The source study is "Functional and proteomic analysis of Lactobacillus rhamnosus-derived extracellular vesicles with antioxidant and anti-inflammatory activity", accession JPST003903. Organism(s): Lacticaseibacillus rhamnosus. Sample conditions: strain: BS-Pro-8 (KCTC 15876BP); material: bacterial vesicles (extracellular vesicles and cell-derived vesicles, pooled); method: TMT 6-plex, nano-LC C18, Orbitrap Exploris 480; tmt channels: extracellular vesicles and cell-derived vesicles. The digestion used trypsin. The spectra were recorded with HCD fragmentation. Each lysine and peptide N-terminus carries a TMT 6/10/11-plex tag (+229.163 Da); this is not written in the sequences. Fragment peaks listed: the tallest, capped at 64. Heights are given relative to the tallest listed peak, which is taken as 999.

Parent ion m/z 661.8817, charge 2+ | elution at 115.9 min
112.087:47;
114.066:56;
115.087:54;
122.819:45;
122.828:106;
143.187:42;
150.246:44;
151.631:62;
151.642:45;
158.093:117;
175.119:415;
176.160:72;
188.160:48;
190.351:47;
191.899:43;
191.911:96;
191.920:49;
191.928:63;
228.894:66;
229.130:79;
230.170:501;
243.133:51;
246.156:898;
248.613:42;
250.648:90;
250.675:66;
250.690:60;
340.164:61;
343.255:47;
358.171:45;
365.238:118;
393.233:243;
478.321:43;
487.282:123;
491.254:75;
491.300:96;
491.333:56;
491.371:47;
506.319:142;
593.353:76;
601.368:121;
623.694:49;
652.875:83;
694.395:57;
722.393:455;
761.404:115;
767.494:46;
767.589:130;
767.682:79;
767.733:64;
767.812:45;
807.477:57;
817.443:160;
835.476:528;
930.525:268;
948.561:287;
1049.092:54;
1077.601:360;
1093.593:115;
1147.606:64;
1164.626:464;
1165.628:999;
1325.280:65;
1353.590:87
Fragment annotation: 246.16 -> y2 | 835.48 -> b5 | 230.17 -> tag ion | 722.39 -> b4 | 175.12 -> y1 | 1077.60 -> b7 | 948.56 -> b6 | 930.53 -> y8 | 393.23 -> b1 | 817.44 -> y7 | 506.32 -> b2 | 601.37 -> y5 | 365.24 -> a1 | 158.09 -> y1-NH3 | 652.88 -> p-H2O 2+ | 229.13 -> y2-NH3 | 593.35 -> b3 | 807.48 -> a5 | 694.40 -> a4 | 243.13 -> EI internal | 112.09 -> immonium R-NH3 | 358.17 -> y3-NH3 | 478.32 -> a2
Candidate peptides:
1) YLSEIIEAR: 99%
Precursor error: +3.3 ppm
Intensity explained: 56%
Bonds covered: 8 of 8
Protein: Cell division protein FtsA (ftsA, A0A180A5R2)
Neutral mass: 1321.749 Da
Residues the ladder does not order: none